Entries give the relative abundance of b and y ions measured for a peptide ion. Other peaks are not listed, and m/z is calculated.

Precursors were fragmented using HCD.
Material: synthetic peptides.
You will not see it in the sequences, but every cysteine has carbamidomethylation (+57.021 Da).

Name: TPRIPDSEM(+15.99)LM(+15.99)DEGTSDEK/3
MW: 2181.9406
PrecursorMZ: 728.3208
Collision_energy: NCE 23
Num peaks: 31
147.113 10 y1
276.155 35 y2
391.182 7 y3
448.727 19 b8^2
468.293 23 b4
478.214 28 y4
514.198 32 y9^2
522.245 100 b9^2
570.740 42 y10^2
578.787 65 b10^2
636.284 71 y6
644.258 59 y11^2
652.305 85 b11^2
680.373 12 b6
709.818 43 b12^2
752.295 6 y13^2
765.326 34 y7
767.405 8 b7
774.339 64 b13^2
802.850 9 b14^2
853.374 31 b15^2
858.335 9 y15^2
880.353 86 y8
896.447 37 b8
896.890 8 b16^2
954.404 37 b17^2
1018.925 11 b18^2
1027.388 85 y9
1043.483 45 b9
1140.473 41 y10
1156.567 9 b10

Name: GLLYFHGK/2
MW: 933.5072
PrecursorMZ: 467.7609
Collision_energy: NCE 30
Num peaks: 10
147.113 12 y1
171.113 40 b2
204.134 13 y2
284.197 17 b3
326.166 5 y5^2
341.193 42 y3
382.708 35 y6^2
488.262 49 y4
651.325 100 y5
764.409 90 y6

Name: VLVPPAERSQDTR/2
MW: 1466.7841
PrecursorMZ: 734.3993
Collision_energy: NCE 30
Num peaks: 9
175.119 5 y1
213.160 14 b2
276.167 100 y2
381.696 2 y6^2
578.789 25 y10^2
628.323 6 y11^2
1059.518 2 y9
1156.571 5 y10
1192.632 76 b11

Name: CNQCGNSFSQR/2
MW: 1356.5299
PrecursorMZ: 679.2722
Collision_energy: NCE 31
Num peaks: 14
175.119 17 y1
275.081 40 b2
303.178 13 y2
390.210 44 y3
403.139 39 b3
537.278 26 y4
542.235 2 y9^2
563.170 7 b4
624.310 38 y5
738.353 19 y6
795.374 86 y7
955.405 100 y8
1083.464 47 y9
1197.507 6 y10

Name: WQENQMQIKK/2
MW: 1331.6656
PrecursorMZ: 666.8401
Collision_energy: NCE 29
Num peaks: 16
147.113 19 y1
275.208 18 y2
315.145 31 b2
388.292 8 y3
444.188 9 b3
445.250 2 y7^2
509.771 2 y8^2
516.350 10 y4
573.800 17 y9^2
647.391 13 y5
775.449 7 y6
889.492 31 y7
945.388 3 b7
1018.535 100 y8
1058.472 3 b8
1146.594 18 y9

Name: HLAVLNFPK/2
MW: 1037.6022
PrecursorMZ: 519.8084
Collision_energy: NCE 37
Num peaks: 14
147.113 22 y1
244.166 100 y2
251.150 90 b2
322.187 22 b3
391.234 23 y3
421.256 27 b4
505.277 11 y4
534.340 16 b5
618.361 12 y5
648.383 26 b6
717.429 7 y6
788.466 31 y7
795.451 8 b7
901.551 11 y8

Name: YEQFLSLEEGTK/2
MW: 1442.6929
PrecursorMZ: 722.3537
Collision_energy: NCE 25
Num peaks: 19
147.113 4 y1
248.160 1 y2
293.113 44 b2
305.182 10 y3
421.172 42 b3
434.225 12 y4
438.737 1 y8^2
563.267 19 y5
568.240 19 b4
576.301 20 y10^2
640.822 2 y11^2
676.351 21 y6
681.324 11 b5
763.383 100 y7
768.356 2 b6
876.467 67 y8
1023.536 79 y9
1151.594 52 y10
1280.637 6 y11